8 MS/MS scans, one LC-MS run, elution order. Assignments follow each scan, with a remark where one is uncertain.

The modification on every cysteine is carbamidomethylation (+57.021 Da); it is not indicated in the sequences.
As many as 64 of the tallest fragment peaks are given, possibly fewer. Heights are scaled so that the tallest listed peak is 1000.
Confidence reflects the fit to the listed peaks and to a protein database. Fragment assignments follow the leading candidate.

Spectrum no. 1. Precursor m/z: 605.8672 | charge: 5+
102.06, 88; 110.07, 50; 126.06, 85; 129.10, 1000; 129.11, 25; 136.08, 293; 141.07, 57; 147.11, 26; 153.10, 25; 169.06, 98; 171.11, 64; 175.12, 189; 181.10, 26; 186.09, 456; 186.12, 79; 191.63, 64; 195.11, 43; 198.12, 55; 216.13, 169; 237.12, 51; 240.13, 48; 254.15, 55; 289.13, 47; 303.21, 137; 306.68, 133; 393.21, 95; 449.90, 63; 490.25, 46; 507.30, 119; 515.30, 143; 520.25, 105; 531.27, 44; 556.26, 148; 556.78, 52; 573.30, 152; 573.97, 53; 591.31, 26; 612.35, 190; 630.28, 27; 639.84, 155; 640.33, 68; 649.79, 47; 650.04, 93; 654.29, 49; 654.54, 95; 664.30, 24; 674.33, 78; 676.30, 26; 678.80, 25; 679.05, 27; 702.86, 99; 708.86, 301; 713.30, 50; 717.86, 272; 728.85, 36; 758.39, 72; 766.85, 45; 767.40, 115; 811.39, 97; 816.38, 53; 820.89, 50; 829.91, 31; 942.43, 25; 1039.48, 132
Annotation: y_1 (175.12), y_2 (303.21), y_6 (811.39), y_7 (942.43), y_8 (1039.48), y_8^2 (520.25), y_10^2 (664.30), b_2 (216.13), b_5^2 (254.15), b_2-H2O (198.12), b_4-NH3 (393.21), b_6-NH3 (591.31), b_12-H3PO4^2 (678.80), immonium E (102.06), immonium R (129.11), immonium Y (136.08)
Top hit: SKPPPTYES(+79.97)EEEDKCKPMSYEEKR picked at isotope +1
Match confidence: 0.50
Competing matches: SKPPPTY(+79.97)ESEEEDKCKPMSYEEKR picked at isotope +1, 0.20; SKPPPT(+79.97)YESEEEDKCKPMSYEEKR picked at isotope +1, 0.15
Localization is not certain.

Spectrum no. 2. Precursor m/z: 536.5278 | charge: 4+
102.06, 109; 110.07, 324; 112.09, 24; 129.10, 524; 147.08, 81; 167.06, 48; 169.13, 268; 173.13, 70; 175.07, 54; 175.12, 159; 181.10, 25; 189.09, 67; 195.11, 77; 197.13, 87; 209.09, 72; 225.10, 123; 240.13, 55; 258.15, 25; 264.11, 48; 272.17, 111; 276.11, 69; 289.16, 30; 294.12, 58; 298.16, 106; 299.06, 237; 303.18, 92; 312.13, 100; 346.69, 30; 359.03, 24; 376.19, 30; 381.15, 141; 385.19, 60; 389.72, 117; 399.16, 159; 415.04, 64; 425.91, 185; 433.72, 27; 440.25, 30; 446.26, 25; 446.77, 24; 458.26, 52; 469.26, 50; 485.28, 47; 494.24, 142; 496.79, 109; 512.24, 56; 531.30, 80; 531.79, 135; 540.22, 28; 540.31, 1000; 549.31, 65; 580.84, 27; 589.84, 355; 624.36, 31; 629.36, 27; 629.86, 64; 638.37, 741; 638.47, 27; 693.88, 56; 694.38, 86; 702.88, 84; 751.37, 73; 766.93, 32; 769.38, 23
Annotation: y_1 (175.12), y_2 (303.18), b_2 (175.07), b_3 (312.13), b_4 (399.16), b_5 (512.24), b_7 (769.38), b_7^2 (385.19), b_8^2 (433.72), y_4-H3PO4 (485.28), y_6-H3PO4^2 (389.72), y_7-H3PO4^2 (446.26), y_8-H3PO4^2 (496.79), y_9-H3PO4^2 (540.31), y_10-H3PO4^2 (589.84), y_11-H3PO4^2 (638.37), y_12-H3PO4^2 (702.88), y_13-H3PO4^2 (766.93), b_3-H2O (294.12), b_4-H2O (381.15), b_5-H2O (494.24), b_7-H2O (751.37), b_7-H2O^2 (376.19), a_2 (147.08), PV-CO internal (169.13), ST internal (189.09), PV internal (197.13), SH internal (225.10), KE-H2O internal (240.13), KE internal (258.15), SIKE internal (458.26), immonium E (102.06), immonium H (110.07), immonium R-NH3 (112.09)
Top hit: SSHSIKEPVSTLHRLS(+79.97)QR picked at isotope +1
Match confidence: 0.98

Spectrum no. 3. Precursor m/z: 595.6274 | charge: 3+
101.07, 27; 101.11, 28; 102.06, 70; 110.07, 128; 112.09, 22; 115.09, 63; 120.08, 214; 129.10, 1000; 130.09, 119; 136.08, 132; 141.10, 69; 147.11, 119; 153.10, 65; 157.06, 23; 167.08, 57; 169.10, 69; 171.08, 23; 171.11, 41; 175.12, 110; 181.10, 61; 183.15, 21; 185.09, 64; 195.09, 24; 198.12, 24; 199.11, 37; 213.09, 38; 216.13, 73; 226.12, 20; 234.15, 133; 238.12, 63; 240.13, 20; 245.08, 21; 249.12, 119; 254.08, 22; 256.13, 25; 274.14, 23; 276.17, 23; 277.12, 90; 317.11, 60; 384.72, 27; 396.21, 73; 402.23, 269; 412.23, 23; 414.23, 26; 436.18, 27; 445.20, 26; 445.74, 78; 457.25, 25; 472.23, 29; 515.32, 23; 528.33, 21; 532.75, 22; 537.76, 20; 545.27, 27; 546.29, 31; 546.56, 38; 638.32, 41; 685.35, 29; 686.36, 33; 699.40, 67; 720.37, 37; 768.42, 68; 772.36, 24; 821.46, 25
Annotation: y_1 (147.11), y_2 (234.15), y_4 (402.23), y_5 (515.32), y_7 (699.40), y_10^2 (532.75), b_2 (216.13), b_5 (445.20), b_7 (720.37), y_1-H2O (129.10), y_1-NH3 (130.09), y_8-H3PO4 (768.42), y_8-H3PO4^2 (384.72), b_2-H2O (198.12), b_2-NH3 (199.11), b_3-NH3 (256.13), a_1 (101.11), SGGD internal (317.11), immonium F (120.08)
Top hit: KSGGDFKPTS(+79.97)PSLPASK picked at isotope +1
Match confidence: 0.95

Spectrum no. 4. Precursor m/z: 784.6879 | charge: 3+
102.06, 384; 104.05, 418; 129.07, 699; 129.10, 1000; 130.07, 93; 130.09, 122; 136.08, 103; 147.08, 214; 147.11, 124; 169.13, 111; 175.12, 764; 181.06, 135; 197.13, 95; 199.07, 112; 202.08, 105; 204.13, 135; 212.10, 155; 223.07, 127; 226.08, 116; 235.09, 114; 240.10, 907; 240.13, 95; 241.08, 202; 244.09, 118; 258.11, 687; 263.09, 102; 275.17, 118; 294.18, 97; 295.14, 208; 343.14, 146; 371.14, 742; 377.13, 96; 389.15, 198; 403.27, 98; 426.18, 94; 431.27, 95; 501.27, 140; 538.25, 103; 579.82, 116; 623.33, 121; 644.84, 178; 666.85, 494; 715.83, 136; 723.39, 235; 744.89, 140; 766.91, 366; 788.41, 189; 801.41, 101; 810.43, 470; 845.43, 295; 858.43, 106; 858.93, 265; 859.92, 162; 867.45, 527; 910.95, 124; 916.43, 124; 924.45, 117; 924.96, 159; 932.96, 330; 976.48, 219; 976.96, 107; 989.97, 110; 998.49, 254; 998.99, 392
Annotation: y_1 (175.12), y_3 (431.27), y_17^2 (916.43), b_2 (258.11), b_3 (389.15), y_11-H3PO4^2 (579.82), y_12-H3PO4^2 (623.33), y_13-H3PO4^2 (666.85), y_14-H3PO4^2 (723.39), y_15-H3PO4^2 (766.91), y_16-H3PO4^2 (810.43), y_17-H3PO4^2 (867.45), y_18-H3PO4^2 (932.96), y_19-H3PO4^2 (998.49), b_2-H2O (240.10), b_2-NH3 (241.08), b_3-H2O (371.14), a_1 (102.06), NS internal (202.08), MM-CO internal (235.09), MM internal (263.09), MMN internal (377.13), immonium M (104.05), y_19-H3PO4^2 iso1 (998.99)
Top hit: EQMMNSSISSGSGSLRTS(+79.97)QKR picked at isotope +1
Match confidence: 0.30
Competing matches: EQMMNSSISSGS(+79.97)GSLRTSQKR picked at isotope +1, 0.30; EQMMNSSISSGSGS(+79.97)LRTSQKR picked at isotope +1, 0.20; EQMMNSSISSGSGSLRT(+79.97)SQKR picked at isotope +1, 0.10
Localization is not certain.

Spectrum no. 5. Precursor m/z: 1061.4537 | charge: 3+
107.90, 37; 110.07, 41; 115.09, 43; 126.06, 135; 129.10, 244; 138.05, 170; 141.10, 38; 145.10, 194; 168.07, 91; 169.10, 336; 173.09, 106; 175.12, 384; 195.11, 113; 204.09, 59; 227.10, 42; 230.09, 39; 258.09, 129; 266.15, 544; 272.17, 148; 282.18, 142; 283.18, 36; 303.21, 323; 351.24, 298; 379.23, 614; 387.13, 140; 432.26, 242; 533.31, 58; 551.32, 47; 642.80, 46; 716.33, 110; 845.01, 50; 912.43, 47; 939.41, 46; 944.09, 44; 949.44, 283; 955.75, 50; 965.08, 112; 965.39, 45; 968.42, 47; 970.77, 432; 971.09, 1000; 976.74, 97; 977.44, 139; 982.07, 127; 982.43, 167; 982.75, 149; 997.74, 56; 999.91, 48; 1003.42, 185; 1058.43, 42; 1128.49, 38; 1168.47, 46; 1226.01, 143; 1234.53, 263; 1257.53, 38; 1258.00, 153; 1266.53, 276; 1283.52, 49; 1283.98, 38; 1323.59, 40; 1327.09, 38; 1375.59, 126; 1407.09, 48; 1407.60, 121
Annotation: y_1 (175.12), y_2 (303.21), y_3 (432.26), y_10^2 (642.80), y_25^3 (1003.42), b_2 (173.09), b_6 (551.32), y_16-H3PO4^2 (999.91), y_20-H2O^2 (1258.00), y_21-H3PO4^2 (1266.53), y_24-H3PO4^2 (1407.09), b_6-H2O (533.31), a_2 (145.10), APP internal (266.15), PAL internal (282.18), PPAL internal (379.23), y_24-H3PO4^2 iso1 (1407.60)
Top hit: TAPPALPTGYDS(+79.97)EEEEESRPM(+15.99)SYDEKR picked at isotope +2
Match confidence: 0.70
Competing matches: TAPPALPT(+79.97)GYDSEEEEESRPM(+15.99)SYDEKR picked at isotope +2, 0.10; TAPPALPTGYDSEEEEESRPM(+15.99)S(+79.97)YDEKR picked at isotope +2, 0.05
Localization is not certain.

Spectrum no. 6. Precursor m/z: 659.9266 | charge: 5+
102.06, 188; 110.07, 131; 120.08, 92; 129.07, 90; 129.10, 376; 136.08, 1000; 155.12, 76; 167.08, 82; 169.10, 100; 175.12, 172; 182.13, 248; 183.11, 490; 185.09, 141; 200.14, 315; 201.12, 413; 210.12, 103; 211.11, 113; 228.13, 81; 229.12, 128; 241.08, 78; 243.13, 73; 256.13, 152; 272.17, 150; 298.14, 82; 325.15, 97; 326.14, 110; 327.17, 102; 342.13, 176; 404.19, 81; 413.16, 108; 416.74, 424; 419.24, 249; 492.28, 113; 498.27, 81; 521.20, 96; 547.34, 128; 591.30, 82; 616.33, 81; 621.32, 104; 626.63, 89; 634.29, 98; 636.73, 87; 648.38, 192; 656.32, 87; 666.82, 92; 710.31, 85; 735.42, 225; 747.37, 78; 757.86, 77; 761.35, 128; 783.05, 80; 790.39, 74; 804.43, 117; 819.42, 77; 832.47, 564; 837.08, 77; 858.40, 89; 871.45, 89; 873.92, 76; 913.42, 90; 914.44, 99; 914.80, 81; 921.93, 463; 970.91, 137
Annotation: y_1 (175.12), y_2 (272.17), y_3 (419.24), y_3^2 (210.12), y_4 (547.34), y_5 (648.38), y_6 (735.42), y_7 (832.47), y_7^2 (416.74), y_8^2 (498.27), y_16^3 (616.33), y_21^3 (837.08), b_2 (228.13), b_2-NH3 (211.11), b_3-H2O (325.15), b_3-NH3 (326.14), a_2 (200.14), precursor-NH3^5 (656.32), PS-H2O internal (167.08), PS internal (185.09), DL-CO internal (201.12), DL internal (229.12), LE internal (243.13), immonium E (102.06), immonium F (120.08), immonium Y (136.08)
Top hit: QVDLESNPQNRS(+79.97)PESRPSVVYPSTKFPR picked at isotope +1
Match confidence: 0.35
Competing matches: QVDLES(+79.97)NPQNRSPESRPSVVYPSTKFPR picked at isotope +1, 0.35; QVDLESNPQNRSPES(+79.97)RPSVVYPSTKFPR picked at isotope +1, 0.10; QVDLESNPQNRSPESRPS(+79.97)VVYPSTKFPR picked at isotope +1, 0.05
Localization is not certain.

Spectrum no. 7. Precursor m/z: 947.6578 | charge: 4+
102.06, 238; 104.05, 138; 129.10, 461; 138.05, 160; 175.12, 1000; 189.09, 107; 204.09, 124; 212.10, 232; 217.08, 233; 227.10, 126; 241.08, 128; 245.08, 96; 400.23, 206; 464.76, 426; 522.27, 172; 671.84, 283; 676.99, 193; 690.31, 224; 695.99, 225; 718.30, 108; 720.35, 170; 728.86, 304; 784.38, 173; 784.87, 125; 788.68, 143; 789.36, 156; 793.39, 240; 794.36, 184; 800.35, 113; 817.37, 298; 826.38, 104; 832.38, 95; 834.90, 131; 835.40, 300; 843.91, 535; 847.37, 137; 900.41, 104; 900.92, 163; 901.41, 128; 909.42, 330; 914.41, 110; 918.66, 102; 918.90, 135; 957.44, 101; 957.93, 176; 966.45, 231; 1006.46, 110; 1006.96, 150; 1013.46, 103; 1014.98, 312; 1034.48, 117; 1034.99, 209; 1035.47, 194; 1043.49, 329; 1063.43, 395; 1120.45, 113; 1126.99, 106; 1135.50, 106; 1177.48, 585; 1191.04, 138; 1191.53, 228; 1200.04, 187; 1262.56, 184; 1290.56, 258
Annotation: y_1 (175.12), y_6^2 (400.23), y_7^2 (464.76), y_8^2 (522.27), y_11^2 (671.84), y_12^2 (728.86), y_13^2 (793.39), y_14^2 (843.91), y_15^2 (909.42), y_16^2 (966.45), y_17^2 (1014.98), y_17^3 (676.99), y_18^2 (1043.49), y_18^3 (695.99), b_2 (217.08), b_6 (718.30), b_7 (817.37), b_9 (1063.43), b_10 (1120.45), b_11 (1177.48), b_12 (1290.56), y_12-NH3^2 (720.35), y_13-H2O^2 (784.38), y_13-NH3^2 (784.87), y_14-H2O^2 (834.90), y_14-NH3^2 (835.40), y_15-NH3^2 (900.92), y_16-H2O^2 (957.44), y_16-NH3^2 (957.93), y_17-NH3^2 (1006.46), y_18-H2O^2 (1034.48), y_18-NH3^2 (1034.99), y_20-H3PO4^2 (1135.50), y_21-H3PO4^2 (1200.04), a_2 (189.09), a_12 (1262.56), PN internal (212.10), DE internal (245.08), immonium E (102.06), immonium M (104.05), y_17-NH3^2 iso1 (1006.96)
Top hit: TDEDRTVMDGGLES(+79.97)DGPNMTENGLEDESRPQRR picked at isotope +1
Match confidence: 0.95

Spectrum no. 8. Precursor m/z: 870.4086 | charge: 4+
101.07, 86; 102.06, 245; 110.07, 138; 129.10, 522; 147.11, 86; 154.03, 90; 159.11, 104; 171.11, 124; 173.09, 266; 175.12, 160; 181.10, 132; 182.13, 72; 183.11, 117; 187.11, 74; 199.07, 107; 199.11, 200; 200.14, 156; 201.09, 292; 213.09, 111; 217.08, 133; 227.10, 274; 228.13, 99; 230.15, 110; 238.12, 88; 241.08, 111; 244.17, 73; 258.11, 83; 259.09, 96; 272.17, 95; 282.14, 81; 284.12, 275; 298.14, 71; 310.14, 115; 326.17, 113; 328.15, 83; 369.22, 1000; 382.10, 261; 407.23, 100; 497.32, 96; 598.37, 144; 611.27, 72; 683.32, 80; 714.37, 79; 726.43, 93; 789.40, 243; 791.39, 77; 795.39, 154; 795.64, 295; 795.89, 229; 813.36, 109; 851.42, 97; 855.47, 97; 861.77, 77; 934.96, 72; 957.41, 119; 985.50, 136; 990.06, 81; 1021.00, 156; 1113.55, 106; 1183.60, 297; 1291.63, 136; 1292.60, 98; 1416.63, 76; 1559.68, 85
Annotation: y_1 (175.12), y_2 (272.17), y_3 (369.22), y_4 (497.32), y_5 (598.37), y_6 (726.43), y_7 (855.47), y_9 (1113.55), y_15^2 (934.96), y_16^2 (985.50), y_17^2 (1021.00), y_20^2 (1183.60), y_20^3 (789.40), y_22^2 (1291.63), b_2 (201.09), b_3 (382.10), b_3-H3PO4 (284.12), b_6-H3PO4 (611.27), a_2 (173.09), SV-CO internal (159.11), VA internal (171.11), PT-H2O internal (181.10), SV internal (187.11), ES-H2O internal (199.07), PT internal (199.11), ES internal (217.08), EP internal (227.10), TK internal (230.15), EE-H2O internal (241.08), QE internal (258.11), EE internal (259.09), PTE-H2O internal (310.14), PEV internal (326.17), PTE internal (328.15), immonium Q (101.07), immonium E (102.06)
Top hit: AET(+79.97)PTESVSEPEVATKQELQEEEEQTKPPR picked at isotope +2
Match confidence: 0.95

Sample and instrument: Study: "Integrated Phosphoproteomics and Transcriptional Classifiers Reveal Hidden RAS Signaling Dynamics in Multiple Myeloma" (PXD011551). The sample comes from Homo sapiens. Recorded for this sample: health: multiple myeloma; strain: AMO-1; extract: phosphopeptide enrichment (Fe3+-IMAC). The peptides result from digestion with trypsin. The mass spectrometer used was Q Exactive Plus, with HCD as the fragmentation method.